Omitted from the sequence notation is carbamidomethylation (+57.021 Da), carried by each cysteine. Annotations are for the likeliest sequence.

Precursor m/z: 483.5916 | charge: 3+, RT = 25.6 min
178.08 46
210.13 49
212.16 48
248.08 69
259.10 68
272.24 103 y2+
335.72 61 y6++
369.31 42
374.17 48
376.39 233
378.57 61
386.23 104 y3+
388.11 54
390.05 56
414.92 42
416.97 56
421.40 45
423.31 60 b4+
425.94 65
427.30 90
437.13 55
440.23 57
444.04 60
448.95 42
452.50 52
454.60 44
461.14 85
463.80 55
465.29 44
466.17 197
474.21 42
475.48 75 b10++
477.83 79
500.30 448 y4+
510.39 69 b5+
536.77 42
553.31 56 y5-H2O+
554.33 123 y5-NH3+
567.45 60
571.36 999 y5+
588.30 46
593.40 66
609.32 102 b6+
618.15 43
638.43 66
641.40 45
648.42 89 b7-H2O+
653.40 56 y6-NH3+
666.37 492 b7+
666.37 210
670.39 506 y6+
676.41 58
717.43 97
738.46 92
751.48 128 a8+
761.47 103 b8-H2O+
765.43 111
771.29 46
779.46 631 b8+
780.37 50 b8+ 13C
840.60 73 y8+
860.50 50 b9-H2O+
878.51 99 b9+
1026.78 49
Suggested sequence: LDGHSVGIVANNPR
P(correct): 0.99
Monoisotopic mass: 1447.7532 Da
Intensity explained: 61%
Backbone bonds with an ion: 9 of 13
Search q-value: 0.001
Order not shown by the fragments: L1-H4, P13-R14

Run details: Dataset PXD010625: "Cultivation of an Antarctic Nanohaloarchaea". Sample details: run type: fraction series; organism: Candidatus Nanohaloarchaeum antarcticus with Halorubrum lacusprofundi (enrichment co-culture); material: cells (whole cell protein extract); extract: SDS-PAGE gel slice, in-gel trypsin digest; fraction: gel slice above 315 kDa. The peptides come from proteins digested with trypsin. MS instrument: Orbitrap Fusion Lumos. Low-resolution MS/MS; allow 0.5 m/z on fragment masses.